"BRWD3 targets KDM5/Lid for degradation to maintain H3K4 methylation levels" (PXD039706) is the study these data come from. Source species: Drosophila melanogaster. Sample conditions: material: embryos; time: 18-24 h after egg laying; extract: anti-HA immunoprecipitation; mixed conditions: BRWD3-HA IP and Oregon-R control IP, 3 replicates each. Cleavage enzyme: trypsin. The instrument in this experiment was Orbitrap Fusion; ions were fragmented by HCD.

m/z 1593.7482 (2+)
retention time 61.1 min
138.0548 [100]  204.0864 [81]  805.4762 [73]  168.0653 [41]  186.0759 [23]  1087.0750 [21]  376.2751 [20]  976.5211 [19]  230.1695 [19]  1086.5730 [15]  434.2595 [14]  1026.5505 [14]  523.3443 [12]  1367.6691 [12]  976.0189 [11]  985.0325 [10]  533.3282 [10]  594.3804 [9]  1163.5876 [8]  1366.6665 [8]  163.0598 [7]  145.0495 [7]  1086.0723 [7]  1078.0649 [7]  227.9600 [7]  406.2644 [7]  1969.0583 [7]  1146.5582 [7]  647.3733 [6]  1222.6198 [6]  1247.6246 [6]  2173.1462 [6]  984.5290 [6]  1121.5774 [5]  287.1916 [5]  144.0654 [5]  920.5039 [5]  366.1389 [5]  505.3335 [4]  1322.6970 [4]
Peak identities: y1 (376.2751), y2 (523.3443), y3 (594.3804), y5 (805.4762), y6 (920.5039), y8 (1121.5774), y9 (1222.6198), b1 (287.1916), b2 (434.2595), b3 (533.3282), b4 (647.3733), b9 (1163.5876), b9-NH3 (1146.5582), a2 (406.2644), a3 (505.3335), HexNAc fragment oxonium (138.0548), HexNAc fragment oxonium (144.0654), HexNAc-2H2O oxonium (168.0653), HexNAc-H2O oxonium (186.0759), HexNAc oxonium (204.0864), HexHexNAc oxonium (366.1389), Y0++ (984.5290), Y1++ (1086.0723), tag ion (230.1695), Y0++ isotope (985.0325), Y1++ isotope (1086.5730), Y1++ 2nd isotope (1087.0750)
Best candidate: [+229.1629]-GFVN[+1216.4229]VTSNDPNAFK[+229.1629] with an M+2 precursor
Est. probability: 0.90
Share of listed intensity explained: 82% | Backbone bonds with an ion: 11 of 13 | Source protein: 26-29kD-proteinase (CtsK1, Q9V3U6) | Species: Drosophila melanogaster | Precursor neutral mass: 3185.482 Da (M+2 peak) | Order not fixed by the main ion series: S7-N8, P10-N11